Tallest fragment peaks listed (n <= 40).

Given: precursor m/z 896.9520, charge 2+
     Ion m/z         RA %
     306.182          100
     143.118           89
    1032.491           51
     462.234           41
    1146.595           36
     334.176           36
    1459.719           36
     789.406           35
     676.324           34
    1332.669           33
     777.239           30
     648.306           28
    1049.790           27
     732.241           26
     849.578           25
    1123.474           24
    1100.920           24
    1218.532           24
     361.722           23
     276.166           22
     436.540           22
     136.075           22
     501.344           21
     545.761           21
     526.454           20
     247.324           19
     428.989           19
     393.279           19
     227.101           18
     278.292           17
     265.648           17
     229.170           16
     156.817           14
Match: [+57.0215]-IYQWINELSSPETR 70%
Fragment assignments:
a2: 306.182
a1: 143.118
y9: 1032.491
b3: 462.234
b2: 334.176
y12: 1459.719
y7: 789.406
y6: 676.324
b4: 648.306
y2: 276.166
immonium Y: 136.075
internal PE: 227.101

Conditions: The origin of the sample is Mus musculus. Sample conditions: strain: C57BL/6; material: testis extract; genotype: Mael knockout; time: 3 months of age; treatment: anti-ORF1p immunoprecipitation; extract: 300 mM KCl wash; rnase treatment: none. Protein cleavage by trypsin. Note that the data were acquired on Q Exactive with HCD fragmentation.